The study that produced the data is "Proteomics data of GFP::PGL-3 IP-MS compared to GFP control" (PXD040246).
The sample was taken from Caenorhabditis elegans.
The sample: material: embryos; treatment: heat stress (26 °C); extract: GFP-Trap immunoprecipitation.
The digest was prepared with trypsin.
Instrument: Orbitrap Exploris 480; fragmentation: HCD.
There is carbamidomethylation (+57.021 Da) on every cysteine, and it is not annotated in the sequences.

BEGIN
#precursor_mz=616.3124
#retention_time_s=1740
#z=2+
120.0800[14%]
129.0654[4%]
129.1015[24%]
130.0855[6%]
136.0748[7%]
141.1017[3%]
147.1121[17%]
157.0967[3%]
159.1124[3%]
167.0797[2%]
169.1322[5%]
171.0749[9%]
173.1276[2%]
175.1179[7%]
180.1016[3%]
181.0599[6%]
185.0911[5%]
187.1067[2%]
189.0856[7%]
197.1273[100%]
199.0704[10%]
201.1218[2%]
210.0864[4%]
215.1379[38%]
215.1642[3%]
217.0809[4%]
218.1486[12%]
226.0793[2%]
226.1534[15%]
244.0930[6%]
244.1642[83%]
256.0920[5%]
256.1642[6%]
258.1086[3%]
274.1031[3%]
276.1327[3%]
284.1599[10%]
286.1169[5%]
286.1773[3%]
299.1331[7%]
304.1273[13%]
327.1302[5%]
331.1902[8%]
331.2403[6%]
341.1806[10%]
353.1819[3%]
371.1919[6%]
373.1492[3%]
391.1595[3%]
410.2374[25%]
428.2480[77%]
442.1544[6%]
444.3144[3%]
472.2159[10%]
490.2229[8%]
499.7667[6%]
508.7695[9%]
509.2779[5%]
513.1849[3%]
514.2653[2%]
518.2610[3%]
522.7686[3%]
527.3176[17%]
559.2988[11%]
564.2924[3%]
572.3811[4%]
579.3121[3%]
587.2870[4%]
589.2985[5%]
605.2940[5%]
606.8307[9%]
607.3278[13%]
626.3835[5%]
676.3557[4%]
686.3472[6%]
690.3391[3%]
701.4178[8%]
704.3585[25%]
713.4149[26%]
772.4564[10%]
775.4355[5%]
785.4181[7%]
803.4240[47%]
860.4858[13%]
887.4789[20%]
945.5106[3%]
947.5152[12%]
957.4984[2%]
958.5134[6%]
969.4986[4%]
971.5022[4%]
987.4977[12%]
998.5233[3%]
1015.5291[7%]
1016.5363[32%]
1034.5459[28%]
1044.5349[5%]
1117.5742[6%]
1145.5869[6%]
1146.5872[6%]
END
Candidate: ESGADAEQLLAK (strong)
Share of listed intensity explained: 16% | Bond coverage: 9 of 11 | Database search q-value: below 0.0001 | Protein's organism: Caenorhabditis elegans | Neutral mass: 1230.610 Da | Stretches of unproven order: E1-S2
Labelled peaks: 147.1121 y1; 218.1486 y2; 444.3144 y4; 572.3811 y5; 701.4178 y6; 772.4564 y7; 887.4789 y8; 958.5134 y9; 1015.5291 y10; 217.0809 b2; 274.1031 b3; 129.1015 y1-H2O; 130.0855 y1-NH3; 201.1218 y2-NH3; 998.5233 y10-NH3; 499.7667 y10-NH3++; 199.0704 b2-H2O; 256.0920 b3-H2O; 327.1302 b4-H2O; 442.1544 b5-H2O; 513.1849 b6-H2O; 189.0856 a2